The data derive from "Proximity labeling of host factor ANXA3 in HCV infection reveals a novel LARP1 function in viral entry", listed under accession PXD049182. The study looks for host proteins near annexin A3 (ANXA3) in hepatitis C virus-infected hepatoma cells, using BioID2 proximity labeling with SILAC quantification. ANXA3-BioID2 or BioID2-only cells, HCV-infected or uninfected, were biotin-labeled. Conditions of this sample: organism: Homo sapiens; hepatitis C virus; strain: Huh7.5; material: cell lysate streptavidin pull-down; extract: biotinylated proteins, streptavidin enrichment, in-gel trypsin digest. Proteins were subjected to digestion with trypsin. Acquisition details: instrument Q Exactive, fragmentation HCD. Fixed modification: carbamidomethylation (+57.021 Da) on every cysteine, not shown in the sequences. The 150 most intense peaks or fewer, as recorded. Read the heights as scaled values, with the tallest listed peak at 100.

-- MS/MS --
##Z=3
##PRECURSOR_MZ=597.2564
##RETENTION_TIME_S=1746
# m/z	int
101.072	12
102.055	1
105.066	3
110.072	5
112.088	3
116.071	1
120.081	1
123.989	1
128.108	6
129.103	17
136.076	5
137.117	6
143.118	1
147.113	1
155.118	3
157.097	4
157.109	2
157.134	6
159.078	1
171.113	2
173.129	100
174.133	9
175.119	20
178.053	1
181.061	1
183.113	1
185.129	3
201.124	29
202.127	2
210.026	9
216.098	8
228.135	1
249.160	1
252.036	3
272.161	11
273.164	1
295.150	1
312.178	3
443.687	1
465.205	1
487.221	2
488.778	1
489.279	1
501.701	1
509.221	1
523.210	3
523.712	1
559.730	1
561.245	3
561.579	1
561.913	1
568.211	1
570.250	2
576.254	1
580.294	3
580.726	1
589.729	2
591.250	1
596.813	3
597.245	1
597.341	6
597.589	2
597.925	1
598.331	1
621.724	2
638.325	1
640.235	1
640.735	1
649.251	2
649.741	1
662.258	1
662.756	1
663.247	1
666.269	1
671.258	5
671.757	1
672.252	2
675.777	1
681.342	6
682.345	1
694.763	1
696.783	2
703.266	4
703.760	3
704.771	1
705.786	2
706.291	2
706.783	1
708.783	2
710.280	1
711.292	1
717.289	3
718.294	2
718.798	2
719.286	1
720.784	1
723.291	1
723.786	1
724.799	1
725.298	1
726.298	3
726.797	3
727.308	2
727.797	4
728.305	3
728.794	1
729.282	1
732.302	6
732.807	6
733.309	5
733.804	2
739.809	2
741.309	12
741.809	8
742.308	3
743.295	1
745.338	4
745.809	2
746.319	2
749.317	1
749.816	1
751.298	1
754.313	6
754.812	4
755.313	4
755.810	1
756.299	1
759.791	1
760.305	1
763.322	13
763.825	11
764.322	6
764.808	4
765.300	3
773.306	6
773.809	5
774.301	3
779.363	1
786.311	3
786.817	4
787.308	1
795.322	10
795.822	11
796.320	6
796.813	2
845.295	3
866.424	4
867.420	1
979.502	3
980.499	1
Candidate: TVAIYSEQDTGQM[Oxidation]HR, carrying a calcium ion in place of two protons (+37.947 Da) at an undetermined site (probable, 90%)
Source protein: Pyruvate carboxylase, mitochondrial (PC, P11498) | Location: 63-77
Fragment annotation: 101.072 is immonium Q, 110.072 is immonium H, 112.088 is immonium R-NH3, 136.076 is immonium Y, 143.118 is int. VA-CO, 157.109 is y(1)-H2O, 157.134 is int. AI-CO, 159.078 is int. TG, 171.113 is int. VA, 173.129 is a(2), 174.133 is a(2) M+1, 175.119 is y(1), 183.113 is b(2)-H2O, 185.129 is int. AI, 201.124 is b(2), 202.127 is b(2) M+1, 272.161 is b(3), 273.164 is b(3) M+1, 295.150 is y(2)-NH3, 312.178 is y(2), 570.250 is y(4)-NH3, 580.294 is y(5)-CH4SO, 589.729 is y(10)-CH4SO^2+, 591.250 is parent-H2O^3+, 621.724 is y(10)^2+, 671.258 is y(11)-CH4SO^2+, 671.757 is y(11)-CH4SO^2+ M+1, 681.342 is y(6)-CH4SO, 682.345 is y(6)-CH4SO M+1, 703.266 is y(11)^2+, 745.338 is y(6), 763.322 is y(13)-CH4SO^2+, 763.825 is y(13)-CH4SO^2+ M+1, 764.322 is y(13)-CH4SO^2+ M+2, 786.311 is y(13)-H2O^2+, 786.817 is y(13)-H2O^2+ M+1, 795.322 is y(13)^2+, 795.822 is y(13)^2+ M+1, 796.320 is y(13)^2+ M+2